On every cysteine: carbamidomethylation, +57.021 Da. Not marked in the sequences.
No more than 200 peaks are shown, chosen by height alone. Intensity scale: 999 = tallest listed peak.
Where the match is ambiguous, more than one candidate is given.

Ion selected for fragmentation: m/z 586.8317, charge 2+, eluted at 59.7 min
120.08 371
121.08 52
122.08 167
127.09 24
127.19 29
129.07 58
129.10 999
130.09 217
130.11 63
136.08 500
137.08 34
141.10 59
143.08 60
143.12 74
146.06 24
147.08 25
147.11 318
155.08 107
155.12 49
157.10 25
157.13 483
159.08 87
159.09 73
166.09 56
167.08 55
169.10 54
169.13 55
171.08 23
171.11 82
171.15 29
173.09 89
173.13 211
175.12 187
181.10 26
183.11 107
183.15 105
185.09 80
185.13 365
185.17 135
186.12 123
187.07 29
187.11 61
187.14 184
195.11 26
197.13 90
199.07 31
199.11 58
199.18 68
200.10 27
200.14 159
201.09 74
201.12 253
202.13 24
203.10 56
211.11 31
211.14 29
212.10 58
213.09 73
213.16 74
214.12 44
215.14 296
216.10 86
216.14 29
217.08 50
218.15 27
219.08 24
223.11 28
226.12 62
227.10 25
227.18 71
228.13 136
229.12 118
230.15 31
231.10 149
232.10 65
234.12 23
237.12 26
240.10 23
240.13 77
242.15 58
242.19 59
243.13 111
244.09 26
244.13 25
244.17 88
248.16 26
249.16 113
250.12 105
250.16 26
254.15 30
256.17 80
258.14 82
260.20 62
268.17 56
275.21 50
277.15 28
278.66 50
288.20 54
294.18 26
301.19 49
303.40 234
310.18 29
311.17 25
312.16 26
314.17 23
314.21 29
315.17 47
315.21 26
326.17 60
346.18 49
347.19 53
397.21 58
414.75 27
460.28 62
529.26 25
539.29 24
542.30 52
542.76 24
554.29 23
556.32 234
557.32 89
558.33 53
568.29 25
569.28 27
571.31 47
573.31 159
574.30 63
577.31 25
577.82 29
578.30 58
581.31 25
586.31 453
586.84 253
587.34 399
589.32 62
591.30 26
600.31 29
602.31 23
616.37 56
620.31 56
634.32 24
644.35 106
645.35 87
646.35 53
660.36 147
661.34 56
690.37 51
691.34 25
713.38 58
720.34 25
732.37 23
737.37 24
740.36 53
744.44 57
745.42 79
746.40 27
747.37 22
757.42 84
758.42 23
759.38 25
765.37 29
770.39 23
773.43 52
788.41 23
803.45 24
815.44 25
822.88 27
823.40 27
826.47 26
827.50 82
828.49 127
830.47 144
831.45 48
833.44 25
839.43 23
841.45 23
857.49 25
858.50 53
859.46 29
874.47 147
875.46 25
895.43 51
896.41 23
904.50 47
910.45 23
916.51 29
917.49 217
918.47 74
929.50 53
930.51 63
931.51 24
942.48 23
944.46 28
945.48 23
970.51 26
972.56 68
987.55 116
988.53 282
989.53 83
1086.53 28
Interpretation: ALASGLAEIAEK (99%)
Formula: C51H89N13O18; Precursor error: +3.4 ppm; Intensity explained: 25%; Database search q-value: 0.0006; Taxon: Stylophora pistillata; Stretches of unproven order: A1-L2, A10-E11
Peak labels: y1-H2O = 129.10, a2 = 157.13, b2 = 185.13, y1 = 147.11, y10 = 988.53, y1-NH3 = 130.09, y9 = 917.49, y6 = 660.36, y8 = 830.47, int. ASG = 216.10, y10+i = 989.53, y2-H2O = 258.14, b3 = 256.17, y1-H2O+i = 130.11, y4 = 460.28, y5 = 589.32, int. GLA = 242.15, b8 = 713.38, y3 = 347.19, y11-H2O²⁺ = 542.30, y7 = 773.43, y5-H2O = 571.31, b9 = 826.47, int. LAE = 314.17

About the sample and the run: Organism: Stylophora pistillata. Sample conditions: material: whole body tissue; treatment: seawater pCO2 ~480 ppm (control); time: 62 days; medium: seawater at 28 C; method: Q Exactive HF, label-free. Proteins were proteolysed with trypsin. The peptide ions were fragmented by HCD.